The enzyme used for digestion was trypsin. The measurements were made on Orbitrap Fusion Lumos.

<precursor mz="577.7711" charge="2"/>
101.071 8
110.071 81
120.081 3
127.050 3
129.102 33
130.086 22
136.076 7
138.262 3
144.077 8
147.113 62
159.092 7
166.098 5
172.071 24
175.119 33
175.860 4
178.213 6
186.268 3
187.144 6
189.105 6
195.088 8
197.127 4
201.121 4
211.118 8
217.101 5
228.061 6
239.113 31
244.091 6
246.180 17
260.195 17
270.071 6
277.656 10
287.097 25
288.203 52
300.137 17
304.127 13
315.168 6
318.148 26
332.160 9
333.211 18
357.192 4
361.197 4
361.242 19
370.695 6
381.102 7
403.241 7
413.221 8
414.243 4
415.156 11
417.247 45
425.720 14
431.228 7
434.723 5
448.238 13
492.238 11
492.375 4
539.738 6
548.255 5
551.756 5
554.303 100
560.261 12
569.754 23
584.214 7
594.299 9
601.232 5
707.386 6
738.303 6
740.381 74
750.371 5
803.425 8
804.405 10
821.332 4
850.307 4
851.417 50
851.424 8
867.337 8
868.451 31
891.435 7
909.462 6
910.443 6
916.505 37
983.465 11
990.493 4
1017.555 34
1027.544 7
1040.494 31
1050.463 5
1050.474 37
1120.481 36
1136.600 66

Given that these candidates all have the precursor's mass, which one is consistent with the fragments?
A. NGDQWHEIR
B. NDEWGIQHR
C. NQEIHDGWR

The answer is A, NGDQWHEIR.

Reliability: 0.99
Assignments: 554.30 -> y4; 110.07 -> Imm-H; 740.38 -> y5; 288.20 -> y2; 851.42 -> y6-NH3; 417.25 -> y3; 175.12 -> y1; 1040.49 -> y8; 287.10 -> b3; 172.07 -> b2; 425.72 -> y6-H2O++; 492.24 -> y7++; 983.47 -> y7; 415.16 -> b4; 277.66 -> y4++; 101.07 -> Imm-Q; 144.08 -> a2; 867.34 -> b7; 584.21 -> b5-NH3; 159.09 -> Imm-W; 244.09 -> internal DQ; 270.07 -> b3-NH3; 370.70 -> y5++; 601.23 -> b5; 434.72 -> y6++; 850.31 -> b7-NH3